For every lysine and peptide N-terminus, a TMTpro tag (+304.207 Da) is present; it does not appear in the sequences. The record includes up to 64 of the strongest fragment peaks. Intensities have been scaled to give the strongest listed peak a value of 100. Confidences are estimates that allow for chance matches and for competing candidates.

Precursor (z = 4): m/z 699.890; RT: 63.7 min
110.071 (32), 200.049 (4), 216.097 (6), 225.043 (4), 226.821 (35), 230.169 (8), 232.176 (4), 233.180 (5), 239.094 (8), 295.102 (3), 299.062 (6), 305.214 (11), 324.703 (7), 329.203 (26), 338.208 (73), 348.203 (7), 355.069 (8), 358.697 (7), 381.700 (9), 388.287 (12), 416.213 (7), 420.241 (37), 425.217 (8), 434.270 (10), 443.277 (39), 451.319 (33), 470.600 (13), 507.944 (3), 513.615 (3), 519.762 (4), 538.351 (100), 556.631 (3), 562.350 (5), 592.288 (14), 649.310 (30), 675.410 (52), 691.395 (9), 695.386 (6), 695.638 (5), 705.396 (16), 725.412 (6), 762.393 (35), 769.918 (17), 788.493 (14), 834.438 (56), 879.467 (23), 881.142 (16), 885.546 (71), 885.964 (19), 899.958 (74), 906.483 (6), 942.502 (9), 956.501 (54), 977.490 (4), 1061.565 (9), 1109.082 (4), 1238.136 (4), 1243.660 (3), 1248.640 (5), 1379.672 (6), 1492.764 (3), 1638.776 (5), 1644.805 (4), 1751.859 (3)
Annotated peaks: [(451.319, "y(1)"), (538.351, "y(2)"), (675.410, "y(3)"), (338.208, "y(3)++"), (788.493, "y(4)"), (885.546, "y(5)"), (443.277, "y(5)++"), (420.241, "b(1)"), (592.288, "b(3)"), (649.310, "b(4)"), (762.393, "b(5)"), (977.490, "b(7)"), (705.396, "b(8)++"), (769.918, "b(9)++"), (834.438, "b(10)++"), (899.958, "b(11)++"), (956.501, "b(12)++"), (1061.565, "b(14)++"), (329.203, "y(3)-H2O++"), (434.270, "y(5)-H2O++"), (695.386, "p-H2O++++"), (695.638, "p-NH3++++"), (216.097, "int(SQ)"), (348.203, "int(PLH)"), (562.350, "int(KE)"), (691.395, "int(KEE)"), (110.071, "immonium H"), (305.214, "whole tag")]
Plausible peptides:
1. N(deam)GDGISQKEEMIPLHSK | very high, 99%
PTMs: deamidation on N1
Monoisotopic mass: 2795.5309 Da
Intensity explained: 75%
Bond coverage: 14 of 16
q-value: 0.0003
Protein's organism: Bdellovibrio bacteriovorus
Measured neutral mass: 2795.531 Da

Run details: Protease: trypsin. Spectra from Orbitrap Fusion Lumos.